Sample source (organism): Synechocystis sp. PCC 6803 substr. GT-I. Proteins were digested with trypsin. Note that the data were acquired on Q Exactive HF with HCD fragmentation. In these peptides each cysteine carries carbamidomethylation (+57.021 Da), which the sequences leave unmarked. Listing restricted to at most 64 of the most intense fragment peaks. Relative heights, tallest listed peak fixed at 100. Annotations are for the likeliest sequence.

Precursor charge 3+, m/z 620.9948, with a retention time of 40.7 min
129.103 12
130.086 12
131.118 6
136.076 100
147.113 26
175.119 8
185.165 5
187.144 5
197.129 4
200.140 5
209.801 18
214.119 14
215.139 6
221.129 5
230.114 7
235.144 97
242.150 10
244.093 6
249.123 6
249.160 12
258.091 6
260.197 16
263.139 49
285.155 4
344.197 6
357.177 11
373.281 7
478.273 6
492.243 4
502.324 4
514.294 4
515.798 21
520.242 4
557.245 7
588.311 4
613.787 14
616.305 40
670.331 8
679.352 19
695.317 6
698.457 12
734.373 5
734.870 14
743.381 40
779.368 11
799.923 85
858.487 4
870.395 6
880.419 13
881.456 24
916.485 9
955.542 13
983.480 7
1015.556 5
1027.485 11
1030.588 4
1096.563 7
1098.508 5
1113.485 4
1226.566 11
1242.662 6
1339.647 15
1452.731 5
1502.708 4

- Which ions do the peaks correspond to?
  y1 +K	147.113
y2 +I	260.197
y3 +L	373.281
y3 2+	187.144
y4 +E	502.324
y9	1030.588
y9 2+	515.798
y11 +PD	1242.662
y12 2+ +D	679.352
y13 2+ +Q	743.381
y14 2+ +L	799.923
y15 2+ +Y	881.456
b2 +VY	263.139
y1-H2O	129.103
y1-NH3	130.086
y13-H2O 2+	734.373
y13-NH3 2+	734.870
b8-H2O	870.395
b9-NH3	1027.485
a2	235.144
int(LQ)	242.150
int(QD)	244.093
int(LQD)	357.177
int(YLQD)	520.242
imm Y	136.076

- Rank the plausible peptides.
  1. VYLQDPDGRDTVELIK [confident]
Likely also present: VNAPCPVLLTR/2 at m/z 620.35, with y1 175.119, b2 214.119, b3 285.155, y6 698.457, y7 858.487, y8 955.542